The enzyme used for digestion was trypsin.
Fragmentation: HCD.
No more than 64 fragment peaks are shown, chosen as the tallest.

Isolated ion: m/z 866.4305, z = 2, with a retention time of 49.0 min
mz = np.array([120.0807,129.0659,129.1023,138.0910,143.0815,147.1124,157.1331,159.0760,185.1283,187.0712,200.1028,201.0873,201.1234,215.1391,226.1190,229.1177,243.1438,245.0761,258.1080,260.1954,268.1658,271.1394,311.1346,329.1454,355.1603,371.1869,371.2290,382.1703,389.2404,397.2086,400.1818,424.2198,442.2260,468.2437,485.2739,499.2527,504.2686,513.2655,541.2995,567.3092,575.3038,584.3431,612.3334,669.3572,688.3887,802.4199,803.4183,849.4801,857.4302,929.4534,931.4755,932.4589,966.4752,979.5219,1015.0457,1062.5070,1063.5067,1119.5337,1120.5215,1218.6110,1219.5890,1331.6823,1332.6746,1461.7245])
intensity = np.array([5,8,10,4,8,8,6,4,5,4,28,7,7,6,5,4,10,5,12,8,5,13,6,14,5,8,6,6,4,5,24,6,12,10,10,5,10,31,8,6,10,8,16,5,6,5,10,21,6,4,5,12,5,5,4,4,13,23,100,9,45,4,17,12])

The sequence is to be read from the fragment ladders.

The precursor appears at m/z 866.4305 with charge 2+; its neutral mass is 1730.846 Da.

y ladder (C-terminus first), start = water + proton (19.018):
y1 147.1124: +128.0946 = K
y2 260.1954: +113.0830 = L/I
y3 389.2404: +129.0450 = possibly E
y4 504.2686: +115.0282 = D
y5 575.3038: +71.0352 = A
y6 688.3887: +113.0849 = L/I
y7 803.4183: +115.0296 = D
y8 932.4589: +129.0406 = E
y9 1063.5067: +131.0478 = M
y10 1120.5215: +57.0148 = G
y11 1219.5890: +99.0675 = V
y12 1332.6746: +113.0856 = L/I
y13 1461.7245: +129.0499 = E
MH+ minus the last y ion: 270.13 = tentatively N + R, order unknown

b-ion series, N-terminus onward, starting at 1.007 (a proton):
b2 143.0815: +142.0742 = possibly A + A
b3 200.1028: +57.0213 = G
b4 271.1394: +71.0366 = A
b5 400.1818: +129.0424 = E
b6 513.2655: +113.0837 = L/I
b7 612.3334: +99.0679 = V
b8 669.3572: +57.0238 = G
b10 929.4534: +260.0962 = tentatively E + M, or P + Y, order unknown

These singly charged ions give only part of the sequence: <gap 142.0742>GAELVGMEDLAD<gap 129.0450>LK. Read L as L or I.

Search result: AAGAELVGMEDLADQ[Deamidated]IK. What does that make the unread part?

The gap of 142.0742 is AA, calculated 142.074.
The gap of 129.0450 is Q[Deamidated], calculated 129.043.
The peptide's calculated mass is 1730.840 Da.

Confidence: almost certain
Labelled peaks: y10 (1120.5215), y11 (1219.5890), b6 (513.2655), b3 (200.1028), b5 (400.1818), y12 (1332.6746), b7 (612.3334), int. AGAE (329.1454), y9 (1063.5067), b4 (271.1394), int. GAE (258.1080), y8 (932.4589), y13 (1461.7245), a6 (485.2739), a4 (243.1438), y1-H2O (129.1023), y4 (504.2686), y7 (803.4183), y5 (575.3038), b2 (143.0815), a7 (584.3431), y1 (147.1124), int. AG (129.0659), y2 (260.1954), int. AE (201.0873), int. DL-CO (201.1234), y6 (688.3887), y3-H2O (371.2290), precursor-H2O++ (857.4302), b5-H2O (382.1703), int. LA-CO (157.1331), b8 (669.3572), int. LA (185.1283), int. ED (245.0761), int. AD-CO (159.0760), int. AD (187.0712), int. DL (229.1177), b10 (929.4534), y3 (389.2404)